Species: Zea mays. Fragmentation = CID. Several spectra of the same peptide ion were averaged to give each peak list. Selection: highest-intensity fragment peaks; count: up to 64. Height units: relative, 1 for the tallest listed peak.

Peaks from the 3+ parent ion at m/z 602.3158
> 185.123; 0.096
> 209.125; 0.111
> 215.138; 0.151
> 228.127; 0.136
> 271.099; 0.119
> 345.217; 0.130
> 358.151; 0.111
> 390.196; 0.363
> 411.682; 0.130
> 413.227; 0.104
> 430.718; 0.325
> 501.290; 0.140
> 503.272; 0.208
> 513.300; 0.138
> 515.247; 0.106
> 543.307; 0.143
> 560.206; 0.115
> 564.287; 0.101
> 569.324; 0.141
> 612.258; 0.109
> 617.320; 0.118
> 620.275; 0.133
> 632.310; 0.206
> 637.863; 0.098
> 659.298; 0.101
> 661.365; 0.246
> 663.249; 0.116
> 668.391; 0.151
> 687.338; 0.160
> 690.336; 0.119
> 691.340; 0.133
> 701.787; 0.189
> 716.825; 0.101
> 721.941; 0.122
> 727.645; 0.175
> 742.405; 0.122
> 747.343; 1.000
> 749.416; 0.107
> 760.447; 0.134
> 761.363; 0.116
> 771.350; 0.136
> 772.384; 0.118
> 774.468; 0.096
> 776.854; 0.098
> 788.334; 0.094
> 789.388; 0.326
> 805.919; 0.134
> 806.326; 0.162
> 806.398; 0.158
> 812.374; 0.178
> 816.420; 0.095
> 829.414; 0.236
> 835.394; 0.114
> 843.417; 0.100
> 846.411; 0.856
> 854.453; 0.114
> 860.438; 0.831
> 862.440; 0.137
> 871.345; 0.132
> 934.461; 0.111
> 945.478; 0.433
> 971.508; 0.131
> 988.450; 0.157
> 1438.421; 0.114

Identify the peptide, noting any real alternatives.
- FALEVTQAVVDEIGADK [99%]

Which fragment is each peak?
int AL (185.123); int DEI (358.151); y4 (390.196); y5 (503.272); y11-NH3++ (564.287); y6 (632.310); b6 (661.365); y7 (747.343); b7-NH3 (772.384); b7 (789.388); y16++ (829.414); b8-NH3 (843.417); y8 (846.411); b8 (860.438); y9 (945.478)

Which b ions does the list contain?
b6, b7 and b8.

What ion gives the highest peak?
The signal at m/z 747.343 corresponds to y7, namely the last 7 residues (DEIGADK), charge 1+.